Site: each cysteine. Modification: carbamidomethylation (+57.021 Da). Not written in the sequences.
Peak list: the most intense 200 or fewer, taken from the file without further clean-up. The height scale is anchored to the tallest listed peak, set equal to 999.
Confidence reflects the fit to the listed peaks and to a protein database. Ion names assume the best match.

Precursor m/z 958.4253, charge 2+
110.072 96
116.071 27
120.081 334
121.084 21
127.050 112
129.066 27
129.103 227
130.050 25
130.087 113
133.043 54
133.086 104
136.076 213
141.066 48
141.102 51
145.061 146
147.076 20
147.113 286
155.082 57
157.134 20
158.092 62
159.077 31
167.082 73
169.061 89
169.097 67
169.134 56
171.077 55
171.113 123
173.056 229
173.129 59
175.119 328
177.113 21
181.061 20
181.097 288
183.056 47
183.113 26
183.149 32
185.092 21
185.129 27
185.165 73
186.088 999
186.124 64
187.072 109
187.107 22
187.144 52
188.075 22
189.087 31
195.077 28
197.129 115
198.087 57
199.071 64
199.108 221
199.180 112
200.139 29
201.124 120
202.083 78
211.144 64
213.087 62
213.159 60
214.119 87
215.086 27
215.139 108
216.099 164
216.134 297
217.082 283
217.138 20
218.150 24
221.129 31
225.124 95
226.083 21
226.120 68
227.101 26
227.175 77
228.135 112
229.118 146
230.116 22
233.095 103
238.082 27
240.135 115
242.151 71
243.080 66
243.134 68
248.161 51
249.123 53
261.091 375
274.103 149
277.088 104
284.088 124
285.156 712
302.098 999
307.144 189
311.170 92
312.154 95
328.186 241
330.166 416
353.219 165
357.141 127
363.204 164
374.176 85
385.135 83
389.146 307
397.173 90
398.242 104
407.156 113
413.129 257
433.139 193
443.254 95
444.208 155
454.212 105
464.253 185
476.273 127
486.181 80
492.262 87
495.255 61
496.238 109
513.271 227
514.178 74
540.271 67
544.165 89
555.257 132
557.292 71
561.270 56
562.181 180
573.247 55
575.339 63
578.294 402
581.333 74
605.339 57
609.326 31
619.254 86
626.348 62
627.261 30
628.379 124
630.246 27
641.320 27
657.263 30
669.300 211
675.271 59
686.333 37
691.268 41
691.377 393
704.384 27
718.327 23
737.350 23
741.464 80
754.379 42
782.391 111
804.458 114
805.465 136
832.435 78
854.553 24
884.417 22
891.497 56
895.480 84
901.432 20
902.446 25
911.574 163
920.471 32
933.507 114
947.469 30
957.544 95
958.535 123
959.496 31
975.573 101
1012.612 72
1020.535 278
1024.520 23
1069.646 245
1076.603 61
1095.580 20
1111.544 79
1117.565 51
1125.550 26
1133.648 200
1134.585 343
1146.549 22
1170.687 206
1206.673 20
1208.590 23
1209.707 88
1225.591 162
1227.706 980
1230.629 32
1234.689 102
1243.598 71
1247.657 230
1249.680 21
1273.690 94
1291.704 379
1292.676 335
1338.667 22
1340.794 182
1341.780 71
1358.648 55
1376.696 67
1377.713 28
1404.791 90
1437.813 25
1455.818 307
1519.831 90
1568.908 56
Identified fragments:
120.081,Imm-F
121.084,Imm-F isotope
129.103,y1-H2O
130.087,y1-NH3
133.043,Imm-C(cam)
145.061,a2
147.113,y1
173.056,b2
274.103,a3
284.088,b3-H2O
302.098,b3
307.144,y2
385.135,b4-CH4SO
454.212,y3
514.178,b5-CH4SO
555.257,y4
627.261,b6-CH4SO
669.300,y5
691.268,b6
782.391,y6
895.480,y7
1024.520,y8
1111.544,y9
1225.591,y10
1338.667,y11
Candidate: N[Deamidated]GEM[Oxidation]ELNSELLNTFCK
Estimated probability: 98%
Next best: nothing close
Mass error: +1.1 ppm
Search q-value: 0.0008
Protein's organism: Spodoptera frugiperda
Order not shown by the fragments: N1-G2, M4-E5

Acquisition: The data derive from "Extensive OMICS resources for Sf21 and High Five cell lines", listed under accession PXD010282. Species in the dataset: Spodoptera frugiperda and Trichoplusia ni. Enzymatic digestion was performed using trypsin. Fragments with a clear isotope pattern were recalculated as singly charged ions.